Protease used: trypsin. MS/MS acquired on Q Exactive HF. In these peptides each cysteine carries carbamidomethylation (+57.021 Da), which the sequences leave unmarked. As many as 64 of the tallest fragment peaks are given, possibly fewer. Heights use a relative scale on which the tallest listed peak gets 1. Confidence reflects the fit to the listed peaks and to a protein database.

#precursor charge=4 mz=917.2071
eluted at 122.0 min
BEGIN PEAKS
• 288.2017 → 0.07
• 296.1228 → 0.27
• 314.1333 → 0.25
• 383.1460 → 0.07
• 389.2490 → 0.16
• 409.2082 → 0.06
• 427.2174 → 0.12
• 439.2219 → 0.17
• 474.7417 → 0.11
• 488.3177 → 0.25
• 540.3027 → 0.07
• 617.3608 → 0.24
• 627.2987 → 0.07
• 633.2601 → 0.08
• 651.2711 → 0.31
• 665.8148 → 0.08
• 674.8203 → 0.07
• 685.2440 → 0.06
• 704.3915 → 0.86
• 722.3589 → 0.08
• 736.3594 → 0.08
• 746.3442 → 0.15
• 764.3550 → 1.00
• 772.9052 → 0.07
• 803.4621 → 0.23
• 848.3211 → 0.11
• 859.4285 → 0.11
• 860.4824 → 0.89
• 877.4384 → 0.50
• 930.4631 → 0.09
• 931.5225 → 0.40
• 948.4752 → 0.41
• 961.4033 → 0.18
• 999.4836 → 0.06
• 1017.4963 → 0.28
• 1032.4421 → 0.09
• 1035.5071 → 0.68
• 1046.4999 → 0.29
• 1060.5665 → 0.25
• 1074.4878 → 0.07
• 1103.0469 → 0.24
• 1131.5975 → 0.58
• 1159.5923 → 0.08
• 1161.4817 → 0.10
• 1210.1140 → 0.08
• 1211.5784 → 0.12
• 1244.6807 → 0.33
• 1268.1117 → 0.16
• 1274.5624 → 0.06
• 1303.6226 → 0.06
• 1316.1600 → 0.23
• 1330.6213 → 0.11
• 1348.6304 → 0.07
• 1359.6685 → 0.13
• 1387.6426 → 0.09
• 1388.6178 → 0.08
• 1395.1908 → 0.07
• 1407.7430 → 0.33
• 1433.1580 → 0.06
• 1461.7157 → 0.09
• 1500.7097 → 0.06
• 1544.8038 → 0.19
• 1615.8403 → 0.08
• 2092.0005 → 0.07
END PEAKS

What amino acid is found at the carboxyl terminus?
R, that is, arginine.

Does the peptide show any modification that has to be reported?
No reportable modification.

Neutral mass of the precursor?
Computed: 3664.799 Da. Method: (m/z − 1.00728) × 4.

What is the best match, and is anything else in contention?
HPETGEIIASPDTLITEDMAHYIAEAGVSEVTIR
P(correct): 0.99

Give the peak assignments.
288.20: y2+ | 296.12: internal PDT-H2O | 314.13: internal PDT | 389.25: y3+ | 427.22: internal PDTL | 439.22: b8++ | 474.74: b9++ | 488.32: y4+ | 540.30: internal PDTLI | 617.36: y5+ | 627.30: internal PETGEI | 633.26: b6-H2O+ | 651.27: b6+ | 665.81: b13-H2O++ | 674.82: b13++ | 704.39: y6+ | 722.36: b14-H2O++ | 736.36: a7+ | 746.34: b7-H2O+ | 764.36: b7+ | 772.91: y14++ | 803.46: y7+ | 859.43: b8-H2O+ | 860.48: y8+ | 877.44: b8+ | 930.46: y26+++ | 931.52: y9+ | 948.48: b9+ | 1017.50: b10-H2O+ | 1035.51: b10+ | 1046.50: y19++ | 1060.57: y10+ | 1103.05: y20++ | 1131.60: y11+ | 1159.59: y21++ | 1210.11: y22++ | 1244.68: y12+ | 1268.11: b23++ | 1303.62: b24++ | 1316.16: y24++ | 1330.62: b13-H2O+ | 1348.63: b13+ | 1359.67: y25++ | 1395.19: y26++ | 1407.74: y13+ | 1461.72: b14+ | 1544.80: y14+ | 1615.84: y15+ | 2092.00: y19+

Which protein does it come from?
DNA-directed RNA polymerase subunit beta' (rpoC, Q8DS47), residues 855 to 888.

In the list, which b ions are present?
b6, b7, b8, b9, b10, b13, b14, b23 and b24.